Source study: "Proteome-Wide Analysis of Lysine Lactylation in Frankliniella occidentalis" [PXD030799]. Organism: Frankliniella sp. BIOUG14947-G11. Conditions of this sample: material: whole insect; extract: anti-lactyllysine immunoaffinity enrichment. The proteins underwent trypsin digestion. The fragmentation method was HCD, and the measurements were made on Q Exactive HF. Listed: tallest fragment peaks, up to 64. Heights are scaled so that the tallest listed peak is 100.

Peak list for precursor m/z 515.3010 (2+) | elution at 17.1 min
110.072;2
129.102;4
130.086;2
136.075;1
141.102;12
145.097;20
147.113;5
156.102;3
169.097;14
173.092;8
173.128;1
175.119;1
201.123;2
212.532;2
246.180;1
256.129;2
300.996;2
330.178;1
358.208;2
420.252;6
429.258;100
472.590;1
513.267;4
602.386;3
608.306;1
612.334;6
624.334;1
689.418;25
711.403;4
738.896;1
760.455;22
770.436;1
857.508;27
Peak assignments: 147.11 y(1) +K, 246.18 y(2) +V, 602.39 y(5) +GK[Lactyl]V, 689.42 y(6) +S, 760.46 y(7) +A, 857.51 y(8) +P, 429.26 y(8)²⁺, 173.09 b(2) +TA, 129.10 y(1)-H2O, 130.09 y(1)-NH3, 420.25 y(8)-H2O²⁺, 145.10 a(2), 141.10 internal-AP-CO, 169.10 internal-AP, 256.13 internal-PAS, 513.27 internal-PASGK[Lactyl], 612.33 internal-PASGK[Lactyl]V
Proposed sequence: TAPASGK[Lactyl]VVK (0.90)
Molecular formula: C45H80N12O15
Calculated monoisotopic mass: 1028.5866 Da
Share of listed intensity explained: 90%
Backbone bonds with an ion: 6 of 9
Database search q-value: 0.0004
Stretches of unproven order: T1-A2, G6-V8